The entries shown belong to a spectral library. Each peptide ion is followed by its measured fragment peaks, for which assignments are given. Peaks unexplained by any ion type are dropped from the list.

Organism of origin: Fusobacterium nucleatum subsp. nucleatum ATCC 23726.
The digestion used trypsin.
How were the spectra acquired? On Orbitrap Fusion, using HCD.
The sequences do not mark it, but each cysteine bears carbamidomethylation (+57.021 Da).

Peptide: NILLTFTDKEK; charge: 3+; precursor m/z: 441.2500
  120.081 (31) = immonium F
  129.103 (30) = y(1)-H2O+
  130.086 (7) = y(1)-NH3+
  147.113 (8) = y(1)+
  187.145 (13) = internal LT-CO
  199.181 (48) = internal IL-CO
  200.140 (100) = a(2)+
  215.140 (7) = internal LT
  221.130 (26) = internal TF-CO
  227.177 (18) = internal IL
  228.135 (14) = b(2)+
  244.131 (10) = internal DK
  249.125 (12) = internal TF
  258.146 (11) = y(2)-H2O+
  276.157 (11) = y(2)+
  345.181 (8) = internal TDK
  384.203 (6) = y(6)++
  404.252 (21) = y(3)+
  434.727 (8) = y(7)++
  474.222 (10) = internal TDKE
  491.267 (7) = y(8)++
  519.280 (18) = y(4)+
  602.320 (6) = y(5)-H2O+
  620.329 (39) = y(5)+
  767.398 (31) = y(6)+
  868.444 (41) = y(7)+
  981.534 (6) = y(8)+
Confidence: very strong, 99%

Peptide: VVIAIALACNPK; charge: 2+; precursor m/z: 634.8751
  129.102 (73) = y(1)-H2O+
  130.086 (15) = y(1)-NH3+
  147.112 (31) = y(1)+
  171.150 (68) = a(2)+
  185.129 (31) = internal IA
  199.144 (100) = b(2)+
  244.168 (44) = y(2)+
  256.167 (21) = internal AIA
  284.198 (58) = internal VIA
  298.215 (17) = internal IAI
  312.229 (48) = b(3)+
  358.211 (23) = y(3)+
  383.267 (41) = b(4)+
  518.242 (33) = y(4)+
  589.277 (51) = y(5)+
  702.364 (70) = y(6)+
  773.402 (94) = y(7)+
  886.482 (45) = y(8)+
  957.521 (56) = y(9)+
  1070.610 (22) = y(10)+
Confidence: very strong, 99%

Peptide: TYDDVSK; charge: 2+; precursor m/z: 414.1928
  129.102 (36) = y(1)-H2O+
  130.086 (20) = y(1)-NH3+
  136.076 (61) = immonium Y
  147.113 (32) = y(1)+
  187.108 (9) = internal VS
  216.135 (13) = y(2)-H2O+
  231.062 (10) = internal DD
  234.145 (55) = y(2)+
  237.124 (100) = a(2)+
  279.097 (5) = internal YD
  330.131 (9) = internal DDV
  333.214 (21) = y(3)+
  394.126 (19) = internal YDD
  448.242 (11) = y(4)+
  563.268 (26) = y(5)+
Confidence: very strong, 99%

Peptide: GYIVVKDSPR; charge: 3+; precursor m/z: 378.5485
  136.076 (100) = immonium Y
  158.093 (6) = y(1)-NH3+
  175.119 (28) = y(1)+
  185.165 (32) = internal IV-CO
  193.098 (76) = a(2)+
  213.161 (15) = internal IV
  221.095 (7) = b(2)+
  255.146 (10) = y(2)-NH3+
  272.173 (8) = y(2)+
  293.155 (8) = y(5)-NH3++
  301.667 (15) = y(5)++
  351.202 (7) = y(6)++
  359.205 (46) = y(3)+
  474.233 (42) = y(4)+
  585.306 (4) = y(5)-NH3+
  602.329 (45) = y(5)+
  701.397 (40) = y(6)+
  800.463 (7) = y(7)+
Confidence: very strong, 99%